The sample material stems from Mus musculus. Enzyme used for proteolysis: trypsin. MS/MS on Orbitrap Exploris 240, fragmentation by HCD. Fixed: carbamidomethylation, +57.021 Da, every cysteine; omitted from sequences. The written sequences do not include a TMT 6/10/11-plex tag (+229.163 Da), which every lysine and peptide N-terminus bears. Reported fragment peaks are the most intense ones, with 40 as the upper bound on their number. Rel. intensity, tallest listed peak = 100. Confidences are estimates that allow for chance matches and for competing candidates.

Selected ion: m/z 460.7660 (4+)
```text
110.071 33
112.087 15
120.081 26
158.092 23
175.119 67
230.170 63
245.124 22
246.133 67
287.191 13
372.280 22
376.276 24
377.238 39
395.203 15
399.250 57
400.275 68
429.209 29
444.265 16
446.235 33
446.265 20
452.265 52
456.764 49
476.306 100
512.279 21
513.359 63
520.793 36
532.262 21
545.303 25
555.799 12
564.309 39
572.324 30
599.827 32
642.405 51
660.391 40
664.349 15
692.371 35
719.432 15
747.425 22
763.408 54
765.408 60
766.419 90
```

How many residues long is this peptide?
A total of 13 residues.

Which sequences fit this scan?
GLLEASQDGAHRK, 0.99

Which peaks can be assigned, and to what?
immonium H at 110.071 | immonium R-NH3 at 112.087 | cleaved tag at 230.170 | b1 at 287.191 | a2 at 372.280 | y1 at 376.276 | y5++ at 399.250 | b2 at 400.275 | y6++ at 456.764 | y7-NH3++ at 512.279 | b3 at 513.359 | y7++ at 520.793 | y8-NH3++ at 555.799 | y8++ at 564.309 | y9++ at 599.827 | b4 at 642.405 | y10++ at 664.349

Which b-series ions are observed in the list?
b1, b2, b3 and b4.